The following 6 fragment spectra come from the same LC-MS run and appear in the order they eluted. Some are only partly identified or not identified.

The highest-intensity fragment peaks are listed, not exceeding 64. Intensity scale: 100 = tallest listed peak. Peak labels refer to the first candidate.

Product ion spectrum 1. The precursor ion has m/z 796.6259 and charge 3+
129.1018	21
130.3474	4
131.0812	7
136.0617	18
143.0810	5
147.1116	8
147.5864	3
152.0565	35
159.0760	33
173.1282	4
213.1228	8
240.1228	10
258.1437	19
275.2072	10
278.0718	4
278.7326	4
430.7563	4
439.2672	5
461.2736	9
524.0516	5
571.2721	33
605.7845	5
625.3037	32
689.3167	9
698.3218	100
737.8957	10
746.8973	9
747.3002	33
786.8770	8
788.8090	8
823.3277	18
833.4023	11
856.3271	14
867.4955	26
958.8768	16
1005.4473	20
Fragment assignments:
  147.1116 y1
  275.2072 y2
  461.2736 y4
  833.4023 y7
  1005.4473 y9
  159.0760 b2
  258.1437 b3
  129.1018 y1-H2O
  788.8090 y14-H3PO4(2+)
  131.0812 a2
Candidate sequences:
* TGVTS(+79.97)TSDS(+79.97)EEEGDDQEGEKK (less likely)
* TGVTSTS(+79.97)DS(+79.97)EEEGDDQEGEKK (less likely)
* TGVT(+79.97)STSDS(+79.97)EEEGDDQEGEKK (less likely)
* TGVTST(+79.97)SDS(+79.97)EEEGDDQEGEKK (less likely)
These differ only in where the modification sits.

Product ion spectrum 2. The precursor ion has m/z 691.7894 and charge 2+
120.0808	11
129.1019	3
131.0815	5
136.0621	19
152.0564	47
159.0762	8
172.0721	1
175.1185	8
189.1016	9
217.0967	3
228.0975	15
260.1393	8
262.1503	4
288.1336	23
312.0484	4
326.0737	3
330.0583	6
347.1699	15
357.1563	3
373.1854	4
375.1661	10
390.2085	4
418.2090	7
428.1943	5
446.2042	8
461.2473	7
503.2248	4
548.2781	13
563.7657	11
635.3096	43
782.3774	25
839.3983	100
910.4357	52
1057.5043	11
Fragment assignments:
  175.1185 y1
  262.1503 y2
  390.2085 y3
  461.2473 y4
  548.2781 y5
  635.3096 y6
  782.3774 y7
  839.3983 y8
  910.4357 y9
  1057.5043 y10
  159.0762 b2
  326.0737 b3
  373.1854 y3-NH3
  563.7657 y11-H3PO4(2+)
  228.0975 b3-H3PO4
  375.1661 b4-H3PO4
  446.2042 b5-H3PO4
  503.2248 b6-H3PO4
  131.0815 a2
  120.0808 immonium F
Candidate sequences:
* SAS(+79.97)FAGFSSAQSR (almost certain)
Elemental formula: C55H84N17O23P
Cleavages seen: 11 of 12
From protein: RIPOR family member 3 (RIPOR3, Q96MK2)
Residues the ladder does not order: S1-A2

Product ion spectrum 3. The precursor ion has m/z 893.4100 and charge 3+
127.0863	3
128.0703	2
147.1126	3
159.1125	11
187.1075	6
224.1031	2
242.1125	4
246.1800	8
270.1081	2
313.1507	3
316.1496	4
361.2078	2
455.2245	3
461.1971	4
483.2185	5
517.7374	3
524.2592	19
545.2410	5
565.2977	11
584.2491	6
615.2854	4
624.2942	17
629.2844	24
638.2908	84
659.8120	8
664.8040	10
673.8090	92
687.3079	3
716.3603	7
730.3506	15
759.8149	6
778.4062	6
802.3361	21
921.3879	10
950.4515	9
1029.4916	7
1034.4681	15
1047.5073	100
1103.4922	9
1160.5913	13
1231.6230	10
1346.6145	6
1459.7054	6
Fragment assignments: no ion series assigned
Candidate sequences: unassigned

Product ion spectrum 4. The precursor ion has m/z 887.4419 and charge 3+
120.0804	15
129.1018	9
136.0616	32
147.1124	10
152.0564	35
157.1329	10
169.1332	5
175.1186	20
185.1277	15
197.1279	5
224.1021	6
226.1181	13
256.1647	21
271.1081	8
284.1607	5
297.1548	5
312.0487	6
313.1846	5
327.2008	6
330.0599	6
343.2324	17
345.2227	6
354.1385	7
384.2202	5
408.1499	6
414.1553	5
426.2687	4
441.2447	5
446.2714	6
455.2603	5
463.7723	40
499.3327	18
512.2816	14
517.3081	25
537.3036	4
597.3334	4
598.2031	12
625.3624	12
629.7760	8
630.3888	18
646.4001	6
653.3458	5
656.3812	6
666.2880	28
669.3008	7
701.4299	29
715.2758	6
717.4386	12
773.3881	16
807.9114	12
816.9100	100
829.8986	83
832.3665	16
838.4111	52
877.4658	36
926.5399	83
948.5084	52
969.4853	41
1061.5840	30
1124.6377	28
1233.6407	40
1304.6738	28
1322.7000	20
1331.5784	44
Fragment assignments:
  175.1186 y1
  345.2227 y3
  446.2714 y4
  517.3081 y5
  630.3888 y6
  701.4299 y7
  926.5399 y9
  463.7723 y9(2+)
  1124.6377 y11
  185.1277 b2
  256.1647 b3
  327.2008 b4
  455.2603 b5
  512.2816 b6
  625.3624 b7
  597.3334 y12-H3PO4(2+)
  1322.7000 y13-H3PO4
  969.4853 y19-H3PO4(2+)
  157.1329 a2
  284.1607 internal-PVS
  297.1548 internal-PQA
  313.1846 internal-QAL
  384.2202 internal-LAAQ
Candidate sequences:
* ALAAQGLPVSC(+57.02)TAES(+79.97)PTPQALATGIR (almost certain)
Elemental formula: C110H187N32O40PS
Cleavages seen: 14 of 25
From protein: Uroporphyrinogen-III synthase (Mgu, P10746)
Residues the ladder does not order: A1-L2, P8-S15, P16-T17, P18-Q19, G24-I25

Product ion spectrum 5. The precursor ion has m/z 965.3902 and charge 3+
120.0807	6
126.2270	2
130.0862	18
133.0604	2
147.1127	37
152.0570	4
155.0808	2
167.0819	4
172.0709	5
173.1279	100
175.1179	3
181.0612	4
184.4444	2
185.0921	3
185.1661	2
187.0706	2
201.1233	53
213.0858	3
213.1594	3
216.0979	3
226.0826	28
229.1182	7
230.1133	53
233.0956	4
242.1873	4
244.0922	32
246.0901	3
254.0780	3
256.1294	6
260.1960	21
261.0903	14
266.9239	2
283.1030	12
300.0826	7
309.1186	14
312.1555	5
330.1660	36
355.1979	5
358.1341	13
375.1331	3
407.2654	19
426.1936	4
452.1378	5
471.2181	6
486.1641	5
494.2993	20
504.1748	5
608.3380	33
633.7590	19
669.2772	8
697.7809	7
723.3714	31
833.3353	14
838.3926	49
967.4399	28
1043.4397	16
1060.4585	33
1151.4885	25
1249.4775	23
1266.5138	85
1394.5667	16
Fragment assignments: no ion series assigned
Candidate sequences: no confident match

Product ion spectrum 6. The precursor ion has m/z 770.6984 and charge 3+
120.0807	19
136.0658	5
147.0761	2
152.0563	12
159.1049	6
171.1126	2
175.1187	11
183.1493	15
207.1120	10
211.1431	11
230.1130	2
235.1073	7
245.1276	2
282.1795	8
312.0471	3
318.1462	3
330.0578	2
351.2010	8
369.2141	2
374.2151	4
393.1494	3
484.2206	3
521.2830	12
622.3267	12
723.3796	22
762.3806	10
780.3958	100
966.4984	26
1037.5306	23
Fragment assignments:
  175.1187 y1
  374.2151 y3
  521.2830 y4
  622.3267 y5
  723.3796 y6
  780.3958 y7
  966.4984 y9
  1037.5306 y10
  235.1073 b2
  762.3806 y7-H2O
  318.1462 b3-H2O
  207.1120 a2
  183.1493 internal-PL-CO
  211.1431 internal-PL
  230.1130 internal-TQ
  245.1276 internal-FP
  282.1795 internal-PLA
  369.2141 internal-PLAS
  120.0807 immonium F
Candidate sequences:
* SFTQSS(+79.97)PTFPLASVGTTFAQR (about even)
* SFTQS(+79.97)SPTFPLASVGTTFAQR (less likely)
* SFTQSSPT(+79.97)FPLASVGTTFAQR (less likely)
* SFT(+79.97)QSSPTFPLASVGTTFAQR (less likely)
These differ only in where the modification sits.
From protein: RNA-binding protein 20 (RBM20, Q5T481)

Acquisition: Material from Homo sapiens was analysed. Experimental condition: material: cancer cell line. Proteolysis was carried out with trypsin. The data come from Q Exactive Plus.